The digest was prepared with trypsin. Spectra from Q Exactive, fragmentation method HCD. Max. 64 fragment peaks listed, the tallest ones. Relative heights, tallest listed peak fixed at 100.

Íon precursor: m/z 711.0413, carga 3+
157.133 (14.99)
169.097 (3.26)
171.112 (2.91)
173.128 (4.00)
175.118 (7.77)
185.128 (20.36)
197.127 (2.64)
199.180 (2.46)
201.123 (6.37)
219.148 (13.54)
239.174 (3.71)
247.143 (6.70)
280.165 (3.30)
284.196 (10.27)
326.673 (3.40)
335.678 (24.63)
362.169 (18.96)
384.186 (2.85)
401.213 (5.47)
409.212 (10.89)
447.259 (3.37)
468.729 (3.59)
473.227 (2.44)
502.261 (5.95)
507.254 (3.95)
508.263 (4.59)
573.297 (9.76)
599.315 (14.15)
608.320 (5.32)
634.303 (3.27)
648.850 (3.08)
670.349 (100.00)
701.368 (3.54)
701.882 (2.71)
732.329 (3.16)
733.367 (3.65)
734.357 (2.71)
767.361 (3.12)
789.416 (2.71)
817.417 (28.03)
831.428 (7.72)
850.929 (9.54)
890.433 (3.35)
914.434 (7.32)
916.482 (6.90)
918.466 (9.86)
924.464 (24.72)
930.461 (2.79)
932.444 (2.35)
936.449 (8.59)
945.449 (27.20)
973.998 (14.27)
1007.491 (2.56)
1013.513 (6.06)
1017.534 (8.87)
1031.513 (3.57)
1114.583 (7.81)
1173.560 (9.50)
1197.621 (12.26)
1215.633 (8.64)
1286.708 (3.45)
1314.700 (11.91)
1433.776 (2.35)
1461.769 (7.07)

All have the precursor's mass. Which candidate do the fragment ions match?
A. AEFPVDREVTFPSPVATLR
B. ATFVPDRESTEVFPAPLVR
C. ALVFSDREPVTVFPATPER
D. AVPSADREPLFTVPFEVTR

C, ALVFSDREPVTVFPATPER. Looking at matched b and y ions, we get 1 for A, 1 for B, 23 for C and 2 for D.

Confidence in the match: almost certain
Labelled peaks: 175.118 = y1 | 401.213 = y3 | 502.261 = y4 | 573.297 = y5 | 670.349 = y6 | 335.678 = y6²⁺ | 817.417 = y7 | 409.212 = y7²⁺ | 916.482 = y8 | 1017.534 = y9 | 850.929 = y15²⁺ | 924.464 = y16²⁺ | 973.998 = y17²⁺ | 185.128 = b2 | 284.196 = b3 | 789.416 = b7 | 918.466 = b8 | 508.263 = b9²⁺ | 1114.583 = b10 | 1215.633 = b11 | 608.320 = b11²⁺ | 1314.700 = b12 | 1461.769 = b13 | 384.186 = y3-NH3 | 326.673 = y6-H2O²⁺ | 1197.621 = b11-H2O | 599.315 = b11-H2O²⁺ | 648.850 = b12-H2O²⁺ | 157.133 = a2 | 1286.708 = a12 | 1433.776 = a13 | 169.097 = PA internal | 173.128 = VT-CO internal | 197.127 = PV internal | 201.123 = VT internal | 219.148 = VF-CO internal | 247.143 = VF internal | 447.259 = LVFS internal